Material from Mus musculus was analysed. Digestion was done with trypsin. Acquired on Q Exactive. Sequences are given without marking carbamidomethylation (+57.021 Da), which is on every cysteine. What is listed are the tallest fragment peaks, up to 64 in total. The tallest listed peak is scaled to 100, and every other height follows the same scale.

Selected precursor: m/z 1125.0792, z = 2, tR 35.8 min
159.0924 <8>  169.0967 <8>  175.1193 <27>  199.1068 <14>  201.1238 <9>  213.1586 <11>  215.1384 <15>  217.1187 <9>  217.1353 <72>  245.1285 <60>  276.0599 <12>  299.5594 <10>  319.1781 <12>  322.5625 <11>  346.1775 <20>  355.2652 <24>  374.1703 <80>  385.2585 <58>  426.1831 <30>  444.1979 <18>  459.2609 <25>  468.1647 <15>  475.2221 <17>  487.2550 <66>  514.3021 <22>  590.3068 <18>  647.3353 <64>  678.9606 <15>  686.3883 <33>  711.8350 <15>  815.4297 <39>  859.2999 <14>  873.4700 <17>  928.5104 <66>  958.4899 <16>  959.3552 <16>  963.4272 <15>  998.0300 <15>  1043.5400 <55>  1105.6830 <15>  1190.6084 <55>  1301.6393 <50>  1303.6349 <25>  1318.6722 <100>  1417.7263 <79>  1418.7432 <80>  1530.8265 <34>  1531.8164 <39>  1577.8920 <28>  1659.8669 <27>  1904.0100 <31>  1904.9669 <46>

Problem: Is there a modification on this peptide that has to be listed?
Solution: None to report.

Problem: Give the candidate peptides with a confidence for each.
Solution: MLTPFELVQFDIETAEPLR
Confidence: very strong

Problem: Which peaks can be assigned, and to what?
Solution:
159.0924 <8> [?]  169.0967 <8> [?]  175.1193 <27> [y1]  199.1068 <14> [internal-TP]  201.1238 <9> [?]  213.1586 <11> [internal-LV]  215.1384 <15> [internal-LT]  217.1187 <9> [?]  217.1353 <72> [a2]  245.1285 <60> [b2]  276.0599 <12> [?]  299.5594 <10> [?]  319.1781 <12> [?]  322.5625 <11> [?]  346.1775 <20> [b3]  355.2652 <24> [?]  374.1703 <80> [internal-PFE]  385.2585 <58> [y3]  426.1831 <30> [?]  444.1979 <18> [?]  459.2609 <25> [internal-LTPF]  468.1647 <15> [?]  475.2221 <17> [internal-TPFE]  487.2550 <66> [internal-PFEL]  514.3021 <22> [y4]  590.3068 <18> [b5]  647.3353 <64> [?]  678.9606 <15> [?]  686.3883 <33> [y6]  711.8350 <15> [?]  815.4297 <39> [y7]  859.2999 <14> [?]  873.4700 <17> [?]  928.5104 <66> [y8]  958.4899 <16> [?]  959.3552 <16> [?]  963.4272 <15> [?]  998.0300 <15> [?]  1043.5400 <55> [y9]  1105.6830 <15> [?]  1190.6084 <55> [y10]  1301.6393 <50> [y11-NH3]  1303.6349 <25> [b11-H2O]  1318.6722 <100> [y11]  1417.7263 <79> [y12]  1418.7432 <80> [?]  1530.8265 <34> [y13]  1531.8164 <39> [?]  1577.8920 <28> [?]  1659.8669 <27> [y14]  1904.0100 <31> [y16]  1904.9669 <46> [?]

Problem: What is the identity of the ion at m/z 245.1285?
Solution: Peak m/z 245.1285 -> b2: the first 2 residues (ML), charge 1+.